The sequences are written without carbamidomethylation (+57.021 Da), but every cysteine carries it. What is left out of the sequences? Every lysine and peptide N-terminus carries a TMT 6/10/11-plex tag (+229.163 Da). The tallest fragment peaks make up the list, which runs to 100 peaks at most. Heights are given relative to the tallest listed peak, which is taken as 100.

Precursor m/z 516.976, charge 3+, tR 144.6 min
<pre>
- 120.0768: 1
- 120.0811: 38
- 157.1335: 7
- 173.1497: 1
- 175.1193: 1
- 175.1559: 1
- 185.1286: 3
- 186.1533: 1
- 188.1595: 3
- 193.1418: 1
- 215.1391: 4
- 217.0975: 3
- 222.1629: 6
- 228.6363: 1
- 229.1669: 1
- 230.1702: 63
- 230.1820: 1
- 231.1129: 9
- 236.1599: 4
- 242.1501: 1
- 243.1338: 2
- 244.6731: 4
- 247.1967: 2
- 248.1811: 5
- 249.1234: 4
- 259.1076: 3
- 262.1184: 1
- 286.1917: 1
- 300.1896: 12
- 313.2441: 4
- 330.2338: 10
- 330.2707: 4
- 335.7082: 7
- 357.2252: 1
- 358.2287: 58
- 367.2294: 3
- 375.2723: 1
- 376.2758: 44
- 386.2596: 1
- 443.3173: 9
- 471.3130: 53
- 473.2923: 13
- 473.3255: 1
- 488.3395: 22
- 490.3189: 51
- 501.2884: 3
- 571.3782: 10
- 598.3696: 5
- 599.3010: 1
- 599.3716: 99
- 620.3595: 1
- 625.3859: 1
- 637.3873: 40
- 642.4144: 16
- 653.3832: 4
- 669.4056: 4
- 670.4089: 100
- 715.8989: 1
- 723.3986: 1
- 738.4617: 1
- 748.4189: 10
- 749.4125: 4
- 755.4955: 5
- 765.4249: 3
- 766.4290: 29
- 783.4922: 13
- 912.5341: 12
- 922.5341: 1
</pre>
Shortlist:
  QLQAIEFNK: very high
Mods: only the fixed ones | Elemental formula: C65[13C]8H119N15[15N]2O19 | Explained intensity: 84% | Cleavages seen: 8 of 8 | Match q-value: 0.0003 | Species: Homo sapiens | Measured neutral mass: 1547.906 Da | Residues whose order the peaks leave open: none
Matched peaks: 670.4089 b_4 | 599.3716 b_3 | 230.1702 intact tag | 358.2287 b_1 | 471.3130 b_2 | 490.3189 y_2 | 376.2758 y_1 | 637.3873 y_3 | 120.0811 immonium F | 766.4290 y_4 | 642.4144 a_4 | 783.4922 b_5 | 473.2923 y_2-NH3 | 912.5341 b_6 | 748.4189 y_4-H2O | 571.3782 a_3 | 330.2338 a_1 | 443.3173 a_2 | 157.1335 AI-CO internal | 755.4955 a_5 | 653.3832 b_4-NH3 | 215.1391 IE-CO internal | 185.1286 AI internal | 243.1338 IE internal | 242.1501 LQ internal | 262.1184 FN internal | 620.3595 y_3-NH3

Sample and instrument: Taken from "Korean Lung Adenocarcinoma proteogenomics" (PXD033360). The origin of the sample is Homo sapiens. Proteolysis: trypsin. Run on Q Exactive, fragmented with HCD.